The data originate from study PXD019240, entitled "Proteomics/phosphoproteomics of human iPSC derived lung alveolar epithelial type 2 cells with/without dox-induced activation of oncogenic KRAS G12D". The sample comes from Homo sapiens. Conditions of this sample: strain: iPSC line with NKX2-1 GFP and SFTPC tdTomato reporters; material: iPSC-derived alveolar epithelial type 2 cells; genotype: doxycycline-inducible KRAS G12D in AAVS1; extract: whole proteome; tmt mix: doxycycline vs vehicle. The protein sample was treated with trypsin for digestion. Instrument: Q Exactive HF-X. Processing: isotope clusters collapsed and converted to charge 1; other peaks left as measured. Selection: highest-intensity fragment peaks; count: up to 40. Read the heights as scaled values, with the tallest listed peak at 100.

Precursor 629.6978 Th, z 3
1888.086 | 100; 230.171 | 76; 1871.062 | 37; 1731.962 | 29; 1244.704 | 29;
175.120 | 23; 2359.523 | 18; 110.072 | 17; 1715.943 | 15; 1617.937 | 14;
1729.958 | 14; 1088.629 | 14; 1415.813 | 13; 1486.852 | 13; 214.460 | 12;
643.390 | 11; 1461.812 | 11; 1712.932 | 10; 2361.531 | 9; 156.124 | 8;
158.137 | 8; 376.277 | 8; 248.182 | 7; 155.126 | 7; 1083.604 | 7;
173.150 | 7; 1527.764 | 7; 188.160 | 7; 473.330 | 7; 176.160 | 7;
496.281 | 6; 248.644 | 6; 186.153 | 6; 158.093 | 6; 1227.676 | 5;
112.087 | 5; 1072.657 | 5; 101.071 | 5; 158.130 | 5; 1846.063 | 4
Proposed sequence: [+229.1629]-REK[+229.1629]AEGDVAALNR [good, 90%]
Mods: a TMT 6/10/11-plex tag on the N-terminus and a TMT 6/10/11-plex tag on K3; Monoisotopic mass: 1886.0740 Da; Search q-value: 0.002; Protein match: Tropomyosin alpha-4 chain (TPM4, P67936); Residues: 42-54; Neutral mass: 1886.072 Da
Matched peaks:
112.087: imm R-NH3
158.093: y1-NH3
175.120: y1
230.171: intact tag
643.390: y6
1072.657: b5
1227.676: b7-NH3
1244.704: b7